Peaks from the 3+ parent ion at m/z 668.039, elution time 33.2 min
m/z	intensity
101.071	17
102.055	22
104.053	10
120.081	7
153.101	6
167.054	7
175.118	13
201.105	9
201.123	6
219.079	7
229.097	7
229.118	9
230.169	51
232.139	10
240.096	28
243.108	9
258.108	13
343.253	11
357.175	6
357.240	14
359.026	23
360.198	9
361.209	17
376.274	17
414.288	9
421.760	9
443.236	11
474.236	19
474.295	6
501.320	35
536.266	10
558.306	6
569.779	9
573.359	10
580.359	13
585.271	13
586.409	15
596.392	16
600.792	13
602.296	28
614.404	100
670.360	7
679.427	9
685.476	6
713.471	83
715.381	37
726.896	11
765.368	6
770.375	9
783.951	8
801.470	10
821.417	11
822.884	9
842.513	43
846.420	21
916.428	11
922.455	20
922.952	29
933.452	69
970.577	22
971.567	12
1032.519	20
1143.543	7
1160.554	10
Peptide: [+229.1629]-LASIVEQVSMLQNQGR (very high, 99%)
Modifications: a TMT 6/10/11-plex tag on the N-terminus | Molecular formula: C82[13C]4H149N24[15N]O27S | Calculated monoisotopic mass: 2001.0880 Da | Intensity explained: 70% | Backbone bonds with an ion: 15 of 15 | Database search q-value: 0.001 | Source protein: Delta-1-pyrroline-5-carboxylate synthase (ALDH18A1, A0A8V0X9K4) | Residues: 100-115 | Taxon: Gallus gallus | Observed mass: 2001.095 Da | Order taken from the database: none
Fragment ions: b4 = 614.404 | b5 = 713.471 | y8 = 933.452 | whole tag = 230.169 | b6 = 842.513 | y6 = 715.381 | b3 = 501.320 | int EQ-18 = 240.096 | y5 = 602.296 | b7 = 970.577 | imm. E = 102.055 | y7 = 846.420 | y9 = 1032.519 | y4 = 474.236 | imm. Q = 101.071 | b4-18 = 596.392 | a4 = 586.409 | y5-17 = 585.271 | int EQ = 258.108 | y1 = 175.118 | y15-18(2+) = 821.417 | y8-17 = 916.428 | b1 = 343.253 | y2 = 232.139 | imm. M = 104.053 | int QN = 243.108 | b2 = 414.288 | int VE = 229.118 | y3 = 360.198 | y10-17 = 1143.543 | int SM = 219.079 | int SI = 201.123 | a5 = 685.476 | int VEQ = 357.175

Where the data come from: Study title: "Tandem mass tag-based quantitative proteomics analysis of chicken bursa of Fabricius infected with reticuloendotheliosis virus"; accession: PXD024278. In terms of species, the sample is from Gallus gallus. Bursa ground in liquid nitrogen, TCA/acetone precipitation, SDS lysis, trypsin digestion, TMT labelling and pooling, high-pH reversed-phase fractionation into 6 fractions; nanoLC (EASY-nLC 1000) Q Exactive Plus DDA. Cleaved with trypsin. MS2 spectra: HCD, acquired on Q Exactive Plus.